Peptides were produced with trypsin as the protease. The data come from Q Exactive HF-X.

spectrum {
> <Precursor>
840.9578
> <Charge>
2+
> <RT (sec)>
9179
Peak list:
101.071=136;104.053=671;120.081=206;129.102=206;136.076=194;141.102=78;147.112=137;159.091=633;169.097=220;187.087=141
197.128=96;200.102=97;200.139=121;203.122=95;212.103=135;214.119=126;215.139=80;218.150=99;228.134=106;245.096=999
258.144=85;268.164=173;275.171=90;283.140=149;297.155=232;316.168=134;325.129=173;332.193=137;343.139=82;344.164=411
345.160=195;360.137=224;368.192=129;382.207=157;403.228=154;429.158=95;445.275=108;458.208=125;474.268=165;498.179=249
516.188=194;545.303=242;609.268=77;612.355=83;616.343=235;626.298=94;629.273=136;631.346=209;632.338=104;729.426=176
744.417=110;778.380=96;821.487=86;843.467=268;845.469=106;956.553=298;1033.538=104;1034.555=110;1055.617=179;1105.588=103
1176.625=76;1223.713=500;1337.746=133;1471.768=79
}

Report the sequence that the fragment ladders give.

The neutral mass is 1679.901 Da for the 2+ precursor at m/z 840.9578.

Starting from water plus a proton (19.018), the y series reads from the C-terminus:
y1 147.112: +128.094 = K
y2 218.150: +71.038 = A
y3 332.193: +114.043 = N
y4 403.228: +71.035 = A
y5 474.268: +71.040 = A
y6 545.303: +71.035 = A
y7 616.343: +71.040 = A
y8 729.426: +113.083 = L/I
y9 843.467: +114.041 = N
y10 956.553: +113.086 = L/I
y11 1055.617: +99.064 = V
y13 1223.713: +168.096 = a gap (could be A + P, in either order)
y14 1337.746: +114.033 = N
Spacing between the final y ion and MH+: 343.16 = a gap, not read here

b ladder, starting at 1.007 for a proton, read from the N-terminus:
b2 245.096: +244.089 = a gap (could be D + E, or M(+15.99) + P, in either order)
b3 344.164: +99.068 = V
b4 458.208: +114.044 = N
b6 626.298: +168.090 = a gap (could be A + P, in either order)

Sequence with mass gaps: [244.089 Da]VN[168.090 Da]VLNLAAAANAK. L = Leu or Ile.

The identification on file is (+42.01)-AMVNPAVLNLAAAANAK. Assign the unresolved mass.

The gap of 244.089 is (+42.01)-AM, calculated 244.088.
The gap of 168.090 is PA, calculated 168.090.
Total: 1679.903 Da calculated, 1679.901 Da from the precursor.

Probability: 0.99
Peaks accounted for:
104.053 → imm(M)
129.102 → y1-H2O
141.102 → int PA-CO
147.112 → y1
169.097 → int PA
200.139 → y2-H2O
212.103 → int NP
214.119 → int VN
218.150 → y2
228.134 → int LN
245.096 → b2
268.164 → int PAV
283.140 → int NPA
316.168 → a3
332.193 → y3
344.164 → b3
345.160 → int MVN
382.207 → int VNPA
403.228 → y4
458.208 → b4
474.268 → y5
545.303 → y6
609.268 → b6-NH3
612.355 → y13 2+
616.343 → y7
626.298 → b6
729.426 → y8
843.467 → y9
956.553 → y10
1055.617 → y11
1223.713 → y13
1337.746 → y14